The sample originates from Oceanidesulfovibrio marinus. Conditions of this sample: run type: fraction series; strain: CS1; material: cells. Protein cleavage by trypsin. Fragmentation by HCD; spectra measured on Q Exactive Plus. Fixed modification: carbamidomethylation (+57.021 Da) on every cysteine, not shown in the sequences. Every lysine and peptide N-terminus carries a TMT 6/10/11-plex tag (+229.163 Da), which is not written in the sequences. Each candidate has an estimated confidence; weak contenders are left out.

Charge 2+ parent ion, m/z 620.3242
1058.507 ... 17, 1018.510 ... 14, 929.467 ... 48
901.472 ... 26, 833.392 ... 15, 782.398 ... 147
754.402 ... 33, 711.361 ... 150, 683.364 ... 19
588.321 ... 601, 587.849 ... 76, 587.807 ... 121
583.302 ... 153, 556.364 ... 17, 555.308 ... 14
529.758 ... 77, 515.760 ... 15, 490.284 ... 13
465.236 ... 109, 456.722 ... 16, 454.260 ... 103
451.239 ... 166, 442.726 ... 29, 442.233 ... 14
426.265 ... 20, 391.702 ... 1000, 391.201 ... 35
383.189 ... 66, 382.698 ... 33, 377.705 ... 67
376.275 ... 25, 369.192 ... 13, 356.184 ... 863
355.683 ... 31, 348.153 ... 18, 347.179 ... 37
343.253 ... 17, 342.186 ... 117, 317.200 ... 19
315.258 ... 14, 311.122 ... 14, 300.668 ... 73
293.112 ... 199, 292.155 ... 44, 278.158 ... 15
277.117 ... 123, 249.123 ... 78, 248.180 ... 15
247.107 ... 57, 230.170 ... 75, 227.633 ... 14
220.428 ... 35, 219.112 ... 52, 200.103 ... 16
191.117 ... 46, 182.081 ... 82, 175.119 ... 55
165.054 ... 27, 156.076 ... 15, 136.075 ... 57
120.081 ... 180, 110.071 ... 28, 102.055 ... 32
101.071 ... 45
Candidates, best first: not identified